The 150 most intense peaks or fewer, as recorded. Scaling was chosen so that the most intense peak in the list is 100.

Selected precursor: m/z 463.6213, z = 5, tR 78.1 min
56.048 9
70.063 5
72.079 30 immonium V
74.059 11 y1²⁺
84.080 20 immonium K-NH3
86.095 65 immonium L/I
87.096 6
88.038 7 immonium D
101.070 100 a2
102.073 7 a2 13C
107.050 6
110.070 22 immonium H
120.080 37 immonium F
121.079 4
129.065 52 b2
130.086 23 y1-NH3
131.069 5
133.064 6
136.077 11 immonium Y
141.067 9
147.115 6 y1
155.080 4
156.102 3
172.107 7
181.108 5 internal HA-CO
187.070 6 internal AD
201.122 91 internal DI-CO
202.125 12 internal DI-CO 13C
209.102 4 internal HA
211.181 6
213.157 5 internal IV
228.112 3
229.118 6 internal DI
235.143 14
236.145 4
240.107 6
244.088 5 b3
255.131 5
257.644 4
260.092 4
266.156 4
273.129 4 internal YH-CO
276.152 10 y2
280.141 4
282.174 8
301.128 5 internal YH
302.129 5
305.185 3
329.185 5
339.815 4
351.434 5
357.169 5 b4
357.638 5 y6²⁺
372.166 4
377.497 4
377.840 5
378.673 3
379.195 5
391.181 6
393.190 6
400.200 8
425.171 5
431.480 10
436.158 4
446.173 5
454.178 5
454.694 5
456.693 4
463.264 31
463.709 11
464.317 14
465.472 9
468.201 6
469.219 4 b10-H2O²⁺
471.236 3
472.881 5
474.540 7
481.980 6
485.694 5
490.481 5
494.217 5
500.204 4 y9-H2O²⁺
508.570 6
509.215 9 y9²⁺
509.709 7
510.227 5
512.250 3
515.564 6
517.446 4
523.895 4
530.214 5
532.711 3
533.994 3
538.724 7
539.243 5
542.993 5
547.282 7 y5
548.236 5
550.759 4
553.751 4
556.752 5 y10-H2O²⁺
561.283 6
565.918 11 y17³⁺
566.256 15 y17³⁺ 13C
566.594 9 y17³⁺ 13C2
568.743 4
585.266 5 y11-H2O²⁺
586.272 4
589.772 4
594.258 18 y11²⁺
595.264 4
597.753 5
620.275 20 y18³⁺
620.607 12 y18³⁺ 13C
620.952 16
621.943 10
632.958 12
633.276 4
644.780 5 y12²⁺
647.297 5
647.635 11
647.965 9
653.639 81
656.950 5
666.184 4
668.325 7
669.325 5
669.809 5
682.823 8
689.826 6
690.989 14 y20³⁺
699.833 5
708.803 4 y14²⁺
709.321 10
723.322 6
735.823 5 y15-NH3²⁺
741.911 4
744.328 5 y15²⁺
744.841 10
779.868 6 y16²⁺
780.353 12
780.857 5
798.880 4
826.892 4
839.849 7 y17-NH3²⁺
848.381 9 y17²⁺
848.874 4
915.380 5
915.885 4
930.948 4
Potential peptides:
1) GADIVYHAAGATGLGVFEAAEEK plus a calcium ion in place of two protons (+37.947 Da), site not determined [0.90]
Precursor neutral mass: 2313.070 Da

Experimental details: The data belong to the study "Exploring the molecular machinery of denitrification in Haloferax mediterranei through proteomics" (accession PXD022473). The sample originates from Haloferax mediterranei ATCC 33500. Conditions of this sample: strain: R-4 (ATCC 33500); material: membrane fraction (detergent micelles); genotype: wild type; treatment: anaerobic with 50 mM nitrate (denitrifying); time: 6 days anaerobic incubation; medium: 20% salt water with 0.5% yeast extract; extract: Triton X-100 solubilised membrane proteins; method: reversed-phase peptide LC, positive ESI QTOF, Auto MS/MS. The proteins underwent trypsin digestion. The fragments were produced by CID.